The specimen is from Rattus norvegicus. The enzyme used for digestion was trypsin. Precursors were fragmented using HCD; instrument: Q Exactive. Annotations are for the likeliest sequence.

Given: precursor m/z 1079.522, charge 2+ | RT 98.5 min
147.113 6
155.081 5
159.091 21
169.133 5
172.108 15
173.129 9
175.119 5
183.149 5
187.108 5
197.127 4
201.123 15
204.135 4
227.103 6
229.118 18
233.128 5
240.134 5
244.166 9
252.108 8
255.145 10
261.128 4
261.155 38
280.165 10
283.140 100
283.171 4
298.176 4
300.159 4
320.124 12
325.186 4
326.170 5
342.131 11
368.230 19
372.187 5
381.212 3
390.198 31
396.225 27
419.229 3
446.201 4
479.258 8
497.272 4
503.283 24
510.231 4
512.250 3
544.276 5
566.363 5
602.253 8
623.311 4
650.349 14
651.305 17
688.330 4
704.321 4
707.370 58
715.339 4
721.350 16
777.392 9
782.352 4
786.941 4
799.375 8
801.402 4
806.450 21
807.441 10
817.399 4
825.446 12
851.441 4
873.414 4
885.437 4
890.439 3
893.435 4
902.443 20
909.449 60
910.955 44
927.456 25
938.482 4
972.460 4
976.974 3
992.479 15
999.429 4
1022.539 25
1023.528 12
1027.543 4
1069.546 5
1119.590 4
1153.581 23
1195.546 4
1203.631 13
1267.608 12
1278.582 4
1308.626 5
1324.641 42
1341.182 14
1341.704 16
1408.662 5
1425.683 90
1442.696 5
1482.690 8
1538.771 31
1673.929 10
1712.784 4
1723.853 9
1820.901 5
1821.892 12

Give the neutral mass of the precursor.
From (m/z − 1.00728) × 2 we get 2157.029 Da.

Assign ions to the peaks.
{"147.11": "y1 +K", "204.14": "y2 +G", "261.16": "y3 +G", "390.20": "y4 +E", "503.28": "y5 +L", "650.35": "y6 +F", "707.37": "y7 +G", "806.45": "y8 +V", "909.45": "y9 +C", "1022.54": "y10 +I", "1153.58": "y11 +M", "1267.61": "y12 +N", "1324.64": "y13 +G", "1425.68": "y14 +T", "1538.77": "y15 +I", "1723.85": "y17 +GQ", "1820.90": "y18 +P", "910.96": "y18^2", "992.48": "y19^2 +Y", "187.11": "y2-17", "372.19": "y4-18", "1408.66": "y14-17", "902.44": "y18-17^2", "320.12": "b3-18", "602.25": "b6-18", "715.34": "b7-18", "873.41": "b9-18", "155.08": "int PG", "283.14": "int PGQ", "396.23": "int PGQI", "446.20": "int YPGQ", "497.27": "int PGQIT"}

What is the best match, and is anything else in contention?
1) SSYPGQITGNMICVGFLEGGK, probability 0.99

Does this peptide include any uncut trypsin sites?
Count: 0.

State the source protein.
Trypsin (P00761, Sus scrofa), residues 158 to 178.